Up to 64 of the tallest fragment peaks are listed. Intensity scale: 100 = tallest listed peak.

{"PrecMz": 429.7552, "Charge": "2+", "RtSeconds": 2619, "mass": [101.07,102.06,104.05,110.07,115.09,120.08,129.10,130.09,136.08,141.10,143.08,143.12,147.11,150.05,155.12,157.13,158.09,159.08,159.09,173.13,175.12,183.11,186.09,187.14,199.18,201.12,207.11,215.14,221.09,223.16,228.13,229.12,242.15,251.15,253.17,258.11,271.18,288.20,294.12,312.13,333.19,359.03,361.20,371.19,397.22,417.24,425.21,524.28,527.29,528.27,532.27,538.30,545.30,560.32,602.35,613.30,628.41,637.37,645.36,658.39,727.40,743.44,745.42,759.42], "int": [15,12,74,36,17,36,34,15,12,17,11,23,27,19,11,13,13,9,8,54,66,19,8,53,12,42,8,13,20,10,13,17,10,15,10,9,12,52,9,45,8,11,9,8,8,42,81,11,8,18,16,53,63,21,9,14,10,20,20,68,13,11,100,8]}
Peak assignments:
101.07,imm. Q
102.06,imm. E
158.09,y1-NH3
173.13,a2
175.12,y1
183.11,b2-H2O
201.12,b2
271.18,y2-NH3
288.20,y2
371.19,internal LQE
417.24,y3
527.29,y4-H2O
528.27,y4-NH3
545.30,y4
658.39,y5
727.40,y6-H2O
745.42,y6
Ranked matches:
- LSLQEIR	near certain
Mods: none
Formula: C37H67N11O12
Mass error: -1.4 ppm
Matched intensity: 40%
Backbone bonds with an ion: 6 of 6
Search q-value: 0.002
Measured neutral mass: 857.496 Da

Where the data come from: Sample origin: Drosophila melanogaster. Cleaved with trypsin. Fragmentation was carried out by HCD, with Q Exactive as the instrument.